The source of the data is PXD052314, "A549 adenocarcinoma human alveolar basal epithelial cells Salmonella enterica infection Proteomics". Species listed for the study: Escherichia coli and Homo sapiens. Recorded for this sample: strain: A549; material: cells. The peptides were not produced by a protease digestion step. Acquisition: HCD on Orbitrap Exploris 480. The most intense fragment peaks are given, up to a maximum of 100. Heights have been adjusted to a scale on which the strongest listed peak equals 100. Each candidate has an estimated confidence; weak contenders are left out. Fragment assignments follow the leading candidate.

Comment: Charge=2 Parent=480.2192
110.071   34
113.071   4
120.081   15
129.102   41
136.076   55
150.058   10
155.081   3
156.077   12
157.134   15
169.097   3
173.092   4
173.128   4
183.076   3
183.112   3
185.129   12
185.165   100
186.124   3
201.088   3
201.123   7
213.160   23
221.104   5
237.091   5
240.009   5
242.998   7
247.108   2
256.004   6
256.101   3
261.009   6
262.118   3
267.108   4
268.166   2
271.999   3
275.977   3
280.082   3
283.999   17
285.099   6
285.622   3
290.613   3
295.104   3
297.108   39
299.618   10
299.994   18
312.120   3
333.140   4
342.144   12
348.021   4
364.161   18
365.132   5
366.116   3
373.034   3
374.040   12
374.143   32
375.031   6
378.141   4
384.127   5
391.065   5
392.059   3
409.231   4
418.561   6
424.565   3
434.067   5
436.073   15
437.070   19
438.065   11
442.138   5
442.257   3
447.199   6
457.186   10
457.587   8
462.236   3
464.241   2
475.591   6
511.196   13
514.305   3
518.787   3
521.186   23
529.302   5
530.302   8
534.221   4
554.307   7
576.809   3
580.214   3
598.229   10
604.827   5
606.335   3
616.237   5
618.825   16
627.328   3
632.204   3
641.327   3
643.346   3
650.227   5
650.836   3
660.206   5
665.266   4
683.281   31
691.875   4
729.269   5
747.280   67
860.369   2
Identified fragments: 150.058 (y1 +M); 237.091 (y2 +S); 384.127 (y3 +M(ox)); 521.186 (y4 +H); 650.227 (y5 +E); 747.280 (y6 +P); 374.143 (y6 2+); 860.369 (y7 +L); 213.160 (b2 +VL); 366.116 (y3-H2O); 457.186 (y4-CH4SO); 683.281 (y6-CH4SO); 729.269 (y6-H2O); 342.144 (y6-CH4SO 2+); 185.165 (a2); 364.161 (int PEH); 511.196 (int PEHM(ox)); 598.229 (int PEHM(ox)S); 110.071 (immonium H)
Best candidate: VLPEHM(ox)SM, 0.99
Monoisotopic mass: 958.4252 Da | Precursor error: -1.4 ppm | Explained intensity: 42% | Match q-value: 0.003 | Taxon: Homo sapiens | Order not fixed by the main ion series: none